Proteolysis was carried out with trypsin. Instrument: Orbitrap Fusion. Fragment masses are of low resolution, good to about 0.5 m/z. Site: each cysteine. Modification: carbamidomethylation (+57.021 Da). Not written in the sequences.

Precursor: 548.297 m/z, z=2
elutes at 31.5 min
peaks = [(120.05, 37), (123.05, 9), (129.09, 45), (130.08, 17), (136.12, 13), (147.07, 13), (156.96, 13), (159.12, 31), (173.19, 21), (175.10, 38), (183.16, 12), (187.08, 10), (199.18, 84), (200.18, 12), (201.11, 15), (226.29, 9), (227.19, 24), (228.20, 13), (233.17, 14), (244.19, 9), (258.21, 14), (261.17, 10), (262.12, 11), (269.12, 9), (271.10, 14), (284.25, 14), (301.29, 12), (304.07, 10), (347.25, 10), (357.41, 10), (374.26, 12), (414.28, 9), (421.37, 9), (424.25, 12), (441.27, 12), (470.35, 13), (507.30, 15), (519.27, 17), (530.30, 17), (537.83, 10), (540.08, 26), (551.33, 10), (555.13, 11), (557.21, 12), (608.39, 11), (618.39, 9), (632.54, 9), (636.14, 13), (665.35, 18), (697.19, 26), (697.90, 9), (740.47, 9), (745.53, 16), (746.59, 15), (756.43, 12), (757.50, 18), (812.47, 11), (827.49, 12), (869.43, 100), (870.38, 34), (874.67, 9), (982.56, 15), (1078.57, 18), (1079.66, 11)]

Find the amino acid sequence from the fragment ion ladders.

For precursor m/z 548.297 and charge 2+: neutral mass 1094.579 Da.

For the y series, read from the C-terminus and start from water plus a proton (19.018):
y1 147.07: +128.05 = K/Q
y3 347.25: +200.18 = perhaps A + E, or L/I + S, or T + V (order unknown)
y4 507.30: +160.05 = C(+57.02)
y5 608.39: +101.09 = T
y6 665.35: +56.96 = G
y7 812.47: +147.12 = F
y8 869.43: +56.96 = G
y9 982.56: +113.13 = L/I
From the last y ion to the intact peptide (MH+): 113.03 = L/I

b series | from N-terminus | start H+ (1.007):
b2 227.19: +226.18 = perhaps E + P, or L/I + L/I (order unknown)
b3 284.25: +57.06 = G

That gives LLGFGTC<200.18>(K/Q); these steps do not settle the rest. L is written for L/I.

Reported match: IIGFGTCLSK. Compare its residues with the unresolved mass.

200.18 = LS (calculated 200.116)
Its calculated mass is 1094.579 Da, and the precursor gives 1094.579.

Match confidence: very strong
Annotation: {"147.07": "y(1)", "347.25": "y(3)", "507.30": "y(4)", "608.39": "y(5)", "665.35": "y(6)", "812.47": "y(7)", "869.43": "y(8)", "982.56": "y(9)", "227.19": "b(2)", "284.25": "b(3)", "129.09": "y(1)-H2O", "470.35": "b(5)-H2O", "199.18": "a(2)", "120.05": "imm(F)", "870.38": "y(8) 13C"}